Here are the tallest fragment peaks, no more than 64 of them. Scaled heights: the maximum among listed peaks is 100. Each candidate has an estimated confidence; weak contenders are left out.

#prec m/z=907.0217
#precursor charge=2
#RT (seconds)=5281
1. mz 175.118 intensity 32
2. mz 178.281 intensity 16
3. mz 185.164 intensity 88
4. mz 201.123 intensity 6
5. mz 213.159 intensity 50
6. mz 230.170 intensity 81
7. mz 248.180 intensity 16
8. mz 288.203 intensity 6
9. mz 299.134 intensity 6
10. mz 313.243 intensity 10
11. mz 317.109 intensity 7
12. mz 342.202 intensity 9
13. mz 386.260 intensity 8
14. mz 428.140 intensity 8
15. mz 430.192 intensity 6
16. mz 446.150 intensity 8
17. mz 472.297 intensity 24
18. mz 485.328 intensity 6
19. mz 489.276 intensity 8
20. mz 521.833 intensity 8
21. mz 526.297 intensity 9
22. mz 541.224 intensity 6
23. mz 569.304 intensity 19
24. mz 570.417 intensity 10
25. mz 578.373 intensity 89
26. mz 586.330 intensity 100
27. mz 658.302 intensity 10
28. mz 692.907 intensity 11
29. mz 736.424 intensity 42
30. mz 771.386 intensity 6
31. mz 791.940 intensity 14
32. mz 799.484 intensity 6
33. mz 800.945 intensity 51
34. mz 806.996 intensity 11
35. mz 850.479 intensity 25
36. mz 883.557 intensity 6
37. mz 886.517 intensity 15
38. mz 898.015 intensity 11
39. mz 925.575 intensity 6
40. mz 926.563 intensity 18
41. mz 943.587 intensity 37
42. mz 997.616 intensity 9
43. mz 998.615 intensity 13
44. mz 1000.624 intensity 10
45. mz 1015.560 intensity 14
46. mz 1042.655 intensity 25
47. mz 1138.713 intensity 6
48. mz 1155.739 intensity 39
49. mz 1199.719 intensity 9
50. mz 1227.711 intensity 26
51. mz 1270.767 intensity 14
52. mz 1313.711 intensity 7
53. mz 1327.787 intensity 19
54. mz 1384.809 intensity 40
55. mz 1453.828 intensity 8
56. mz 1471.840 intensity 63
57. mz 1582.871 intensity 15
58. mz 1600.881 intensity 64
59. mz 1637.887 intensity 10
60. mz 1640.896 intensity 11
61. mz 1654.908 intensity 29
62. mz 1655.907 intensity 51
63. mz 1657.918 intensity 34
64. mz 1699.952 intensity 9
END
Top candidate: LVESGGDLVK(+229.16)PGGSLR
Match confidence: 0.80
Next best: LVESGGDLVK(+229.16)PGGSIR - 0.15
Observed mass: 1812.029 Da
Identified fragments, taking the likeliest candidate: 175.12 = y(1), 288.20 = y(2), 489.28 = y(5), 586.33 = y(6), 943.59 = y(7), 1042.66 = y(8), 521.83 = y(8)++, 1155.74 = y(9), 578.37 = y(9)++, 1270.77 = y(10), 1327.79 = y(11), 1384.81 = y(12), 692.91 = y(12)++, 1471.84 = y(13), 736.42 = y(13)++, 1600.88 = y(14), 800.95 = y(14)++, 1699.95 = y(15), 850.48 = y(15)++, 213.16 = b(2), 342.20 = b(3), 658.30 = b(7), 771.39 = b(8), 1227.71 = b(10), 569.30 = y(6)-NH3, 925.58 = y(7)-H2O, 926.56 = y(7)-NH3, 1138.71 = y(9)-NH3, 1453.83 = y(13)-H2O, 1582.87 = y(14)-H2O, 791.94 = y(14)-H2O++, 185.16 = a(2), 1199.72 = a(10), 898.02 = p-H2O++, 201.12 = SL internal, 299.13 = PGGS internal, 317.11 = SGGD internal, 570.42 = LVK(+229.16) internal, 230.17 = whole tag

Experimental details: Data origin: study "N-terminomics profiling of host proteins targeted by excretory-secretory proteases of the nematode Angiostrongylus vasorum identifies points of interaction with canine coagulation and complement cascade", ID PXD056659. Species listed for the study: Canis lupus familiaris and Angiostrongylus vasorum. enzyme=trypsin. How were the spectra acquired? On Orbitrap Fusion Lumos, using HCD.